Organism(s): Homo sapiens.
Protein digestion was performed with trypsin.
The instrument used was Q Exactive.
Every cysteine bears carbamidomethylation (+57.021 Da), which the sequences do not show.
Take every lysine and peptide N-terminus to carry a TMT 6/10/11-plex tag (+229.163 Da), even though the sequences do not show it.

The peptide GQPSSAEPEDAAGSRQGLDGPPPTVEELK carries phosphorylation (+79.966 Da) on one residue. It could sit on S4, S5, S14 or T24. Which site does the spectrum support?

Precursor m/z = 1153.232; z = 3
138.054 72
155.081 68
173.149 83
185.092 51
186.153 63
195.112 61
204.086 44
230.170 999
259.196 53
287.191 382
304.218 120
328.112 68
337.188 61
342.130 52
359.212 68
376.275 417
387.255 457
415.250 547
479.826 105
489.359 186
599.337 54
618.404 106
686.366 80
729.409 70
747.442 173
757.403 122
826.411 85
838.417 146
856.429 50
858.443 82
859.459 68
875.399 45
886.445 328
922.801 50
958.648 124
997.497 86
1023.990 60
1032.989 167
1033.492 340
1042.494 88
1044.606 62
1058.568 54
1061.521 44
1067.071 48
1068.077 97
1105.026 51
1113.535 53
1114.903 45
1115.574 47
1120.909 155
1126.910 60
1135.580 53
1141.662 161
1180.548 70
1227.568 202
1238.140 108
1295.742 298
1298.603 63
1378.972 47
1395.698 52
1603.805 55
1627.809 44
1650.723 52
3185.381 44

The peptide is GQPSSAEPEDAAGS(+79.97)RQGLDGPPPTVEELK, with the modification on S14. Compatible with b6 at 757.403, b7 at 886.445 and b10 at 1227.568: S14. Not compatible: S5. The ions b6 at 757.403, b7 at 886.445 and b10 at 1227.568 fit S14 and not S4. y7 at 1044.606, y8 at 1141.662 and y10 at 1295.742 can be matched with the modification on S14, but not with it on T24.

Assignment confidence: very strong
Identified fragments: 155.08 int(GP), 185.09 int(PS), 195.11 int(PP), 230.17 whole tag, 259.20 a1, 287.19 b1, 342.13 int(PED), 376.28 y1, 387.26 a2, 415.25 b2, 489.36 y2, 599.34 b4, 618.40 y3, 686.37 b5, 729.41 a6, 747.44 y4, 757.40 b6, 886.45 b7, 1032.99 b19-H3PO4++, 1033.49 b19-H3PO4++ iso1, 1044.61 y7, 1067.07 y19-H3PO4++, 1141.66 y8, 1227.57 b10, 1295.74 y10, 1298.60 b11